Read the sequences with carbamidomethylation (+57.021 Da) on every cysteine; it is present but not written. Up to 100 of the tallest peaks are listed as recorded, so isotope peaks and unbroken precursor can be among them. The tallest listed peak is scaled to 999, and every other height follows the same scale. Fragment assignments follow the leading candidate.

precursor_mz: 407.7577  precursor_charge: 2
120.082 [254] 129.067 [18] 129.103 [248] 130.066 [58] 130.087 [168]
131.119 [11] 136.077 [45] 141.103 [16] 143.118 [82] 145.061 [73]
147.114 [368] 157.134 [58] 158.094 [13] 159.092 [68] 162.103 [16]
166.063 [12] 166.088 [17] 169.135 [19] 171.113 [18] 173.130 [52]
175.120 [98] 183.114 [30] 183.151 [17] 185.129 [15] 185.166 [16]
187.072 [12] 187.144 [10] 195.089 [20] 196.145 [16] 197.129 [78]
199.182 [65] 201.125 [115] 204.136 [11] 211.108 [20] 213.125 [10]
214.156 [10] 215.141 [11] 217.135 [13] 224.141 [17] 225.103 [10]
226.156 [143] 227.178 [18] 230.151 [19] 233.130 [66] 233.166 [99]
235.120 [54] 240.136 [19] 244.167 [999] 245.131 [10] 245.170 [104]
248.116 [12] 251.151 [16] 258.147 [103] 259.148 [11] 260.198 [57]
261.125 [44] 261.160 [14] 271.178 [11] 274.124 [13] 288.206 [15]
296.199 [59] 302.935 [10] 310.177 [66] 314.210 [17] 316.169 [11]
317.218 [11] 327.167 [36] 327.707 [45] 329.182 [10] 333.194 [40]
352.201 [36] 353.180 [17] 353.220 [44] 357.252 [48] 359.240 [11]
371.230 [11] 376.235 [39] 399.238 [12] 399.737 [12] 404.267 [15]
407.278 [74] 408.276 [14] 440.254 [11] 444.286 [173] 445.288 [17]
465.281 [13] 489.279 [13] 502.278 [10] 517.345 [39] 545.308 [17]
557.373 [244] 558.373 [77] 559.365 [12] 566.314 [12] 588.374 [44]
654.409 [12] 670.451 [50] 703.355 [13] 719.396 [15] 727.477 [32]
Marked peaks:
ion	m/z
y1-H2O	129.103
y1-NH3	130.087
int. GI-CO	143.118
b2	145.061
y1	147.114
int. GI	171.113
int. IS-CO	173.130
int. IS-H2O	183.114
int. II-CO	199.182
int. IS	201.125
y2-H2O	226.156
int. II	227.178
a3	230.151
b3-H2O	240.136
y2	244.167
y2 M+1	245.170
b3	258.147
b3 M+1	259.148
int. IIS-H2O	296.199
int. IIS	314.210
b4-H2O	353.220
y3	357.252
b4	371.230
b5-H2O	440.254
y4	444.286
y4 M+1	445.288
y5	557.373
y5 M+1	558.373
y6	670.451
y7	727.477
Best candidate: SGIISIPK
Chance of being right: 99%
Modifications: none | Chemical formula: C37H67N9O11 | Monoisotopic mass: 813.4960 Da | Precursor mass error: +5.9 ppm | Explained intensity: 62% | Backbone bonds with an ion: 7 of 7 | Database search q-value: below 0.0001 | Precursor neutral mass: 813.501 Da | Residues the ladder does not order: none

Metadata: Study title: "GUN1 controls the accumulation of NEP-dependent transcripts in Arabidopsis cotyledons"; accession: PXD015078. Source species: Arabidopsis thaliana. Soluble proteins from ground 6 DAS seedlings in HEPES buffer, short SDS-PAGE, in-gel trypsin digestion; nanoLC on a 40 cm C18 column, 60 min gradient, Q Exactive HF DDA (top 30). Proteolysis: trypsin.